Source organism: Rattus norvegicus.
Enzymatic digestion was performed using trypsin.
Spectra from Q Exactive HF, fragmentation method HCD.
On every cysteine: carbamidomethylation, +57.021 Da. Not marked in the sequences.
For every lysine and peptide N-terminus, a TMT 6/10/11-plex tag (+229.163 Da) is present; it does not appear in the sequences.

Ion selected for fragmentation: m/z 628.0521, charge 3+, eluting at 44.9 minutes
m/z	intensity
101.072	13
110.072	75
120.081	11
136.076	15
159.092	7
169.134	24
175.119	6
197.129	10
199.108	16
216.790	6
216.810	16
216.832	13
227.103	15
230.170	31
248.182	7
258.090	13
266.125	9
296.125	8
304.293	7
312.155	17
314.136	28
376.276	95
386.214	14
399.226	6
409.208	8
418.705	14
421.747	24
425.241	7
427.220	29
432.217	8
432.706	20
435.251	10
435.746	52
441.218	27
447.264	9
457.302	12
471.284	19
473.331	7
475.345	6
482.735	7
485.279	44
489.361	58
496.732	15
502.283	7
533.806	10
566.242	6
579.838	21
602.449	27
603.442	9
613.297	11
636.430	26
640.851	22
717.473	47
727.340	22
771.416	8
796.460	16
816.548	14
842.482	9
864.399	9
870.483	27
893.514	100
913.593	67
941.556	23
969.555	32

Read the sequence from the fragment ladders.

The precursor sits at m/z 628.0521 with charge 3+, so the neutral mass is 1881.134 Da.

y-ion ladder, read starting at the C-terminus, from H2O plus a proton (19.018):
y1 376.276: +357.258 = K(+229.16)
y2 489.361: +113.085 = L/I
y3 602.449: +113.088 = L/I
y4 717.473: +115.024 = D
y5 816.548: +99.075 = V
y6 913.593: +97.045 = P
From the final y ion to the whole peptide (MH+): 968.55 = a gap of unknown composition

b-ion series, N-terminus onward, starting at 1.007 (a proton):
b? 771.416: +770.409 = a gap of unknown composition
b? 870.483: +99.067 = V
b? 969.555: +99.072 = V

From these steps alone: [770.409 Da]VVPVDLLK. I and L are not distinguished.

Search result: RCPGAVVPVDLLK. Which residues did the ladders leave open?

The gap of 770.409 is [+229.1629]-RC[+57.0215]PGA, calculated 770.406.
Its calculated mass is 1881.128 Da, and the precursor gives 1881.134.

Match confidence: confident
Labelled peaks: {"230.170": "intact tag", "312.155": "int PVD", "376.276": "y1", "386.214": "b5^2", "425.241": "int PVDL", "435.746": "b6^2", "457.302": "y6^2", "485.279": "b7^2", "489.361": "y2", "533.806": "b8^2", "602.449": "y3", "640.851": "b10^2", "717.473": "y4", "771.416": "b5", "816.548": "y5", "870.483": "b6", "913.593": "y6", "941.556": "a7", "969.555": "b7"}